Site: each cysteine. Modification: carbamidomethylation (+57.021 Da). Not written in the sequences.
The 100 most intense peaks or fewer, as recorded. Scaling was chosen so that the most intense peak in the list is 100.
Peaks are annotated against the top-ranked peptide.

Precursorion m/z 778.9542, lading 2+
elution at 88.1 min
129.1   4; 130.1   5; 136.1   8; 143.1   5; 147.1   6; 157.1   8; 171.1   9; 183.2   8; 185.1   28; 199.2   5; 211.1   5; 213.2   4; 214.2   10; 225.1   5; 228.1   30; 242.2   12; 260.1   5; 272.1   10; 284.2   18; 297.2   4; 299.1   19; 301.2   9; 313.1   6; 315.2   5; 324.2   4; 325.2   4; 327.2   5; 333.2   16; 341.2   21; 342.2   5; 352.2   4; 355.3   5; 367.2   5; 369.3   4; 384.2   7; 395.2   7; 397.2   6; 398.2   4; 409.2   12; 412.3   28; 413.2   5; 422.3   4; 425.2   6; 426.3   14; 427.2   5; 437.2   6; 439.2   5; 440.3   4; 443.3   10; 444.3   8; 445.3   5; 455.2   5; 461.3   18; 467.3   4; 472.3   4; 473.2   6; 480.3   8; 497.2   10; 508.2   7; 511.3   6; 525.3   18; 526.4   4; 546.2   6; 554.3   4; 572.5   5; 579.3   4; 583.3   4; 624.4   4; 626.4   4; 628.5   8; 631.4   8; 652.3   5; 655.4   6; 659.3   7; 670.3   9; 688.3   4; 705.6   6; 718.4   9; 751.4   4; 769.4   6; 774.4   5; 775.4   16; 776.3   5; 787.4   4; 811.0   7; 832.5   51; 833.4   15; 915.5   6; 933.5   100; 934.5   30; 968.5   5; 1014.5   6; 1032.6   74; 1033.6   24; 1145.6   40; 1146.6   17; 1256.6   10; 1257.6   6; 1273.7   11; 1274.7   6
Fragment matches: 129.1 y1-H2O; 130.1 y1-NH3; 147.1 y1; 157.1 a2; 185.1 b2; 228.1 y2-H2O; 284.2 b3; 315.2 y3-H2O; 333.2 y3; 395.2 b4-NH3; 412.3 b4; 413.2 b4 13C; 443.3 y4-H2O; 461.3 y4; 508.2 b5-NH3; 525.3 b5; 526.4 b5 13C; 624.4 b6; 628.5 y13-H2O++; 631.4 y6; 718.4 y7; 775.4 y8; 776.3 y8 13C; 832.5 y9; 833.4 y9 13C; 915.5 y10-H2O; 933.5 y10; 934.5 y10 13C; 1014.5 y11-H2O; 1032.6 y11; 1033.6 y11 13C; 1145.6 y12; 1146.6 y12 13C; 1256.6 y13-NH3; 1257.6 y13-NH3 13C; 1273.7 y13; 1274.7 y13 13C
Proposed peptide: LAVQLVTGGSGIQSVK
Match probability: 99%
Calculated monoisotopic mass: 1555.8934 Da | Share of listed intensity explained: 62% | Bond coverage: 12 of 15 | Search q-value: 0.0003 | Protein match: D-3-phosphoglycerate dehydrogenase (LOC101266918, A0A3Q7FY03) | Location: 422-437 | Protein's organism: Solanum lycopersicum | Precursor neutral mass: 1555.894 Da | Residues whose order the peaks leave open: L1-A2, G11-I12, S14-V15

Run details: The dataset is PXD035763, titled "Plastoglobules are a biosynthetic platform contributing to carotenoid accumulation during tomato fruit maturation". The analysed material came from Solanum lycopersicum. Plastoglobules were isolated from chloroplasts of mature green tomato fruit and chromoplasts of ripe red fruit. Their proteomes were compared to test whether chromoplast plastoglobules act as a carotenoid biosynthesis platform. Two independent biological replicates were analysed per plastid type. The digesting enzyme was trypsin. Recorded on Orbitrap Exploris 480. The fragment scans are low resolution (about ±0.5 m/z).